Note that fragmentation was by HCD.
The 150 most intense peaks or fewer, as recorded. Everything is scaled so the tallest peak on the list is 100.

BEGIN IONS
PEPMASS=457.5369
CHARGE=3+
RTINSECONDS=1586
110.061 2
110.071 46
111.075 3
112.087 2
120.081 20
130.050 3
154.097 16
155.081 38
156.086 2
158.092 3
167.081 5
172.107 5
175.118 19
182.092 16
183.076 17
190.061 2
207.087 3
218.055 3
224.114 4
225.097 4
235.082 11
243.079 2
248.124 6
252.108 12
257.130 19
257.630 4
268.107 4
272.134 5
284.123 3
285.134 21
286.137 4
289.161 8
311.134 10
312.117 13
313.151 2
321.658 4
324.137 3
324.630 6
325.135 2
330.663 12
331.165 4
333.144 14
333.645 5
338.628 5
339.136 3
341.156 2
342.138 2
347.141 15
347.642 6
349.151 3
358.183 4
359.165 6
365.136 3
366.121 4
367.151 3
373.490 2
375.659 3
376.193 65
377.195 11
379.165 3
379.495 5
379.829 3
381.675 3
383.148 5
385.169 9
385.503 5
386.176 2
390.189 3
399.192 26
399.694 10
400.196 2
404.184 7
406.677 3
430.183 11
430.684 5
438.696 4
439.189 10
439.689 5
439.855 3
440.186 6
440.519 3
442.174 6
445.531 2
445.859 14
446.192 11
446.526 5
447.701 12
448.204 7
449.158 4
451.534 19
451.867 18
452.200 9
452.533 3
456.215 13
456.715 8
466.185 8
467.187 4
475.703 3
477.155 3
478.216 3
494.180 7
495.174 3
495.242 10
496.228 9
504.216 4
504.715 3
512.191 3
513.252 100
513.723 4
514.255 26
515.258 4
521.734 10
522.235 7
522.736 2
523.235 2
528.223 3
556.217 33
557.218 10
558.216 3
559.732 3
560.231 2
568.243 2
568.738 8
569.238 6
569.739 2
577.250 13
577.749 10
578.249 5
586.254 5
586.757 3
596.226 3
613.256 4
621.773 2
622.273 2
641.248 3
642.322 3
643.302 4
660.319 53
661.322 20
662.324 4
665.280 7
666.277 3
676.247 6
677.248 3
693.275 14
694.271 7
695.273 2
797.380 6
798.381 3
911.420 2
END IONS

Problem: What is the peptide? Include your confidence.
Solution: QAEMNHFHSNR
P(correct): 0.99

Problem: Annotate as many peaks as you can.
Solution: y1 +R at 175.118, y2 +N at 289.161, y3 +S at 376.193, y4 +H at 513.252, y4^2 at 257.130, y5 +F at 660.319, y5^2 at 330.663, y6 +H at 797.380, y6^2 at 399.192, y7 +N at 911.420, y8^2 +M at 521.734, y9^2 +E at 586.254, y10^2 +A at 621.773, y1-NH3 at 158.092, y2-NH3 at 272.134, y3-H2O at 358.183, y3-NH3 at 359.165, y4-H2O at 495.242, y4-NH3 at 496.228, y4-H2O^2 at 248.124, y5-H2O^2 at 321.658, y6-H2O^2 at 390.189, y7-NH3^2 at 447.701, y9-H2O^2 at 577.250, y10-NH3^2 at 613.256, b2-H2O at 182.092, b2-NH3 at 183.076, b3-H2O at 311.134, b3-NH3 at 312.117, b4-H2O at 442.174, b5-H2O at 556.217, b6-H2O at 693.275, b6-H2O^2 at 347.141, a2 at 172.107, precursor-H2O^3 at 451.534, int. HS-H2O at 207.087, int. NH-CO at 224.114, int. HS at 225.097, int. NH at 252.108, int. HF at 285.134, int. MNH at 383.148, int. EMNH at 512.191, Imm-H at 110.071, Imm-R-NH3 at 112.087, Imm-F at 120.081, Imm-H 13C at 111.075, y4^2 13C at 257.630, int. HF 13C at 286.137, y5^2 13C at 331.165, b6-H2O^2 13C at 347.642, y3 13C at 377.195, y6^2 13C at 399.694, y6^2 13C2 at 400.196, y7-NH3^2 13C at 448.204, precursor-H2O^3 13C at 451.867, precursor-H2O^3 13C2 at 452.200, precursor-H2O^3 13C3 at 452.533, y4 13C at 514.255, y4 13C2 at 515.258, y8^2 13C at 522.235, y8^2 13C2 at 522.736, y8^2 13C3 at 523.235, b5-H2O 13C at 557.218, b5-H2O 13C2 at 558.216, y9-H2O^2 13C at 577.749, y9-H2O^2 13C2 at 578.249, y9^2 13C at 586.757, y10^2 13C at 622.273, y5 13C at 661.322, y5 13C2 at 662.324, y6 13C at 798.381

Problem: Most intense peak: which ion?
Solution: The signal at m/z 513.252 is annotated y4: the last 4 residues (HSNR), charge 1+.